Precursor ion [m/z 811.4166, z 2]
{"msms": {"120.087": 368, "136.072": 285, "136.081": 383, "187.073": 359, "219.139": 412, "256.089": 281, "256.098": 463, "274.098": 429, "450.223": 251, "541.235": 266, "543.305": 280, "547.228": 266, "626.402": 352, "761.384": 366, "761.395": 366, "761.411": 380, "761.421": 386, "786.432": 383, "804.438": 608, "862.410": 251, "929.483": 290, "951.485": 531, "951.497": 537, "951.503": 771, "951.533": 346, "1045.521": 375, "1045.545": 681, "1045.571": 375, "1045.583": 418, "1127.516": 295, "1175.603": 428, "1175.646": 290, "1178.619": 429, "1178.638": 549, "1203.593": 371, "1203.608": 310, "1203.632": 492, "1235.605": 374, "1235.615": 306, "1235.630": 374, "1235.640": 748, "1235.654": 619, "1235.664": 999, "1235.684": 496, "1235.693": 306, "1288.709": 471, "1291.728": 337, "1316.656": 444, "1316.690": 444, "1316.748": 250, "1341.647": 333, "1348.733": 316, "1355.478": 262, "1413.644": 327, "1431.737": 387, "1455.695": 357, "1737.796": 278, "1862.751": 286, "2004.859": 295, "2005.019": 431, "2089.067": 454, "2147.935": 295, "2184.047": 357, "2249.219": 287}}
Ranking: {"DASLGNLFARSALDTA": "very strong"}
Mods: none; Chemical formula: C69H112N20O25; Calculated monoisotopic mass: 1620.8107 Da; Mass error: +4.9 ppm; Explained intensity: 26%; Backbone bonds with an ion: 10 of 15; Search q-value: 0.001; Protein: Protein FAM3C (FAM3C, Q92520); Organism: Homo sapiens; Observed mass: 1620.819 Da; Order taken from the database: D1-A2, N6-L7, A9-R10, S11-A12, T15-A16
Peaks accounted for: 804.438 y8, 951.485 y9, 1178.619 y11, 1235.640 y12, 1348.733 y13, 187.073 b2, 274.098 b3, 1045.545 b10, 1203.608 b12, 1316.690 b13, 1431.737 b14, 786.432 y8-H2O, 256.089 b3-H2O, 541.235 b6-NH3, 1288.709 a13

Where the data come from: The sample was obtained from Homo sapiens. Sample conditions: run type: fraction series; strain: IHW09072; material: HLA-homozygous B lymphoblastoid cells; medium: RPMI with 15% fetal bovine serum and sodium pyruvate; extract: HLA-DQ-bound peptides (SPVL3 antibody affinity eluate); fraction: RP-HPLC fraction 24. Prep note: protease digestion skipped. What were the spectra measured on? TripleTOF 5600.